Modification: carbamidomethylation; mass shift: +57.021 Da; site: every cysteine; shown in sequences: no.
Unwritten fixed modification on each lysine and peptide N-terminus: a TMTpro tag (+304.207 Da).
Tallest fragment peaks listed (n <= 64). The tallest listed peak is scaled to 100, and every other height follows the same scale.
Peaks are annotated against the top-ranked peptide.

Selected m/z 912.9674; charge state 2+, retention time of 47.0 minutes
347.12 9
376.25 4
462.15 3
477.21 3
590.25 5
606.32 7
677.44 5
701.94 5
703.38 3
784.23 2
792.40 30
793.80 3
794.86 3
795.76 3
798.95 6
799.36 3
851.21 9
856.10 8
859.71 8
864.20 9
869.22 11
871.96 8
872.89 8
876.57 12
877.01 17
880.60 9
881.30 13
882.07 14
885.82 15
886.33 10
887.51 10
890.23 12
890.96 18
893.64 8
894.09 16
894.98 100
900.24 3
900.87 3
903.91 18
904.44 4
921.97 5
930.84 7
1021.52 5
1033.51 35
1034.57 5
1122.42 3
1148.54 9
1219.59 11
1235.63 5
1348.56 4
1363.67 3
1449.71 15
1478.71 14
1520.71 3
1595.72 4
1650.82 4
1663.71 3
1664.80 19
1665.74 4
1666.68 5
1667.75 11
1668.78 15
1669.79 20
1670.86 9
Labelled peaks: 1033.51 -> y9, 792.40 -> b5, 903.91 -> prec-H2O²⁺, 1449.71 -> y13, 1478.71 -> b11, 1219.59 -> y11, 347.12 -> y3, 1148.54 -> y10, 893.64 -> b6, 606.32 -> b3, 1034.57 -> y9 isotope, 1235.63 -> b9, 1021.52 -> b7, 677.44 -> b4, 590.25 -> y5, 1348.56 -> y12, 376.25 -> b1, 1650.82 -> b13, 1363.67 -> b10, 462.15 -> y4, 477.21 -> b2, 1122.42 -> b8, 703.38 -> y6
Potential peptides: {"ATEADTQTLQDTAR": "99%"}
Modifications: only the fixed ones
Cleavages seen: 12 of 13
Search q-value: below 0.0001
Protein match: Putative transcriptional regulator (KY5_0584c, A0A291Q1X8)
Protein's organism: Streptomyces formicae
Precursor neutral mass: 1823.920 Da

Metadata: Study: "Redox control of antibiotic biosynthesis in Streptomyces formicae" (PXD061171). Organism(s): Streptomyces formicae. Recorded for this sample: material: whole-cell biomass; medium: SFM agar; time: 5 days growth. Proteins were cut into peptides with trypsin. The instrument was Orbitrap Eclipse, and the fragmentation method was CID. Fragment tolerance: 0.5 m/z.